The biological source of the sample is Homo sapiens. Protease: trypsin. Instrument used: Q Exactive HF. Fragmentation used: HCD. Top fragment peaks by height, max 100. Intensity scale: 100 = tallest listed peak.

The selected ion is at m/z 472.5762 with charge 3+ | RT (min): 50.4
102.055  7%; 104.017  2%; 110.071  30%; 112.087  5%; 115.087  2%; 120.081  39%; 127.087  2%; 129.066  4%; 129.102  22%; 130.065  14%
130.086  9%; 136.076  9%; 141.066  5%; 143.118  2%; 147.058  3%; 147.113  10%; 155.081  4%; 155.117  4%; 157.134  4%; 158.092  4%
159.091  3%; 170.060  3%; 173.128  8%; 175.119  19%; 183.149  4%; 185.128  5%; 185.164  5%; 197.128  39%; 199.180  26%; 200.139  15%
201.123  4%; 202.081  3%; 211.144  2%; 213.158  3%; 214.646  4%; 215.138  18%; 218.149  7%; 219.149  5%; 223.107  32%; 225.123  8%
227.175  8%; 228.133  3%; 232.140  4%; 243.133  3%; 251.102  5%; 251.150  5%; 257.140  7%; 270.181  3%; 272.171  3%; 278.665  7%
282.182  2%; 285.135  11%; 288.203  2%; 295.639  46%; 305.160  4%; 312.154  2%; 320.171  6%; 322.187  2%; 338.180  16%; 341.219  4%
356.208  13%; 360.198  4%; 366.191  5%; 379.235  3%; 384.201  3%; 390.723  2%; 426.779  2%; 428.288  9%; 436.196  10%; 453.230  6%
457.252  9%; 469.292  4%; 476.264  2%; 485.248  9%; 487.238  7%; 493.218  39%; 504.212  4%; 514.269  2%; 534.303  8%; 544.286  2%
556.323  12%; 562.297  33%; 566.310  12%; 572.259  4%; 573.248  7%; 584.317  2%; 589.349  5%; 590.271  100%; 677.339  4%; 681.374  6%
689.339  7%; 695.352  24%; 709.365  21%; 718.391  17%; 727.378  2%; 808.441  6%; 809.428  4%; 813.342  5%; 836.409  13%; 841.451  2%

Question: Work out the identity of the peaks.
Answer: 175.119 = y1, 436.196 = y3, 493.218 = y4, 590.271 = y5, 295.639 = y5²⁺, 689.339 = y6, 836.409 = y7, 487.238 = y8²⁺, 243.133 = b2, 727.378 = b6, 158.092 = y1-NH3, 572.259 = y5-H2O, 573.248 = y5-NH3, 225.123 = b2-H2O, 312.154 = b3-H2O, 562.297 = b5-H2O, 709.365 = b6-H2O, 808.441 = b7-H2O, 102.055 = a1, 215.138 = a2, 127.087 = internal PG-CO, 155.081 = internal PG, 173.128 = internal LS-CO, 197.128 = internal VP, 201.123 = internal LS, 251.150 = internal IH, 257.140 = internal HF-CO, 285.135 = internal HF, 320.171 = internal SIH-H2O, 338.180 = internal SIH, 384.201 = internal HFV, 485.248 = internal SIHF, 110.071 = Imm-H, 112.087 = Imm-R-NH3, 120.081 = Imm-F

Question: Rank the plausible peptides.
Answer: ELSIHFVPGSC[Propionamide]R
Probability correct: 99%

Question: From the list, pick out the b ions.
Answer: b2 and b6.

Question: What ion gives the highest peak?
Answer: Ion y5 is the peak at m/z 590.271: the last 5 residues (PGSCR), charge 1+.

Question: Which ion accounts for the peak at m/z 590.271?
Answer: The ion y5 gives the peak at m/z 590.271; it corresponds to the last 5 residues (PGSCR), charge 1+.